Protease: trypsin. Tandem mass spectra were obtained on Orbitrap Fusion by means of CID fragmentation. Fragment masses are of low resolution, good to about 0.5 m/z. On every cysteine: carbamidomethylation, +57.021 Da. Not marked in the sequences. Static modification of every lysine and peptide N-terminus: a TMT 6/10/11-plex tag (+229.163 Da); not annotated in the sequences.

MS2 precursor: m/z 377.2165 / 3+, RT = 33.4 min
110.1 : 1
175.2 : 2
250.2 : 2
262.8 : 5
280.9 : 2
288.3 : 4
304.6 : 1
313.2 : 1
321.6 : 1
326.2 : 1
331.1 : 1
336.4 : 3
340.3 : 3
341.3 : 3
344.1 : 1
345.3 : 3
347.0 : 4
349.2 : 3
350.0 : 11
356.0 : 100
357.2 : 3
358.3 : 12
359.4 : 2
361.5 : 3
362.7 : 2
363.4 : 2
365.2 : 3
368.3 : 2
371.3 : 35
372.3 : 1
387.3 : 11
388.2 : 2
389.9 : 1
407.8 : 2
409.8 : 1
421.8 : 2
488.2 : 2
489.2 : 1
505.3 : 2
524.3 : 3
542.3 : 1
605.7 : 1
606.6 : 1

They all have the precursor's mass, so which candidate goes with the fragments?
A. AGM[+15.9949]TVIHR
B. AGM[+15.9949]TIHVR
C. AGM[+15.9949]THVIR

C, that is, AGM[+15.9949]THVIR. Totals of matched b and y ions: 7 for A, 7 for B and 11 for C.

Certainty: 0.99
Fragment assignments:
* 175.2 = y1
* 262.8 = y4++
* 288.3 = y2
* 340.3 = b2-H2O
* 358.3 = b2
* 359.4 = b2 iso1
* 371.3 = precursor-H2O+++
* 387.3 = y3
* 388.2 = y3 iso1
* 524.3 = y4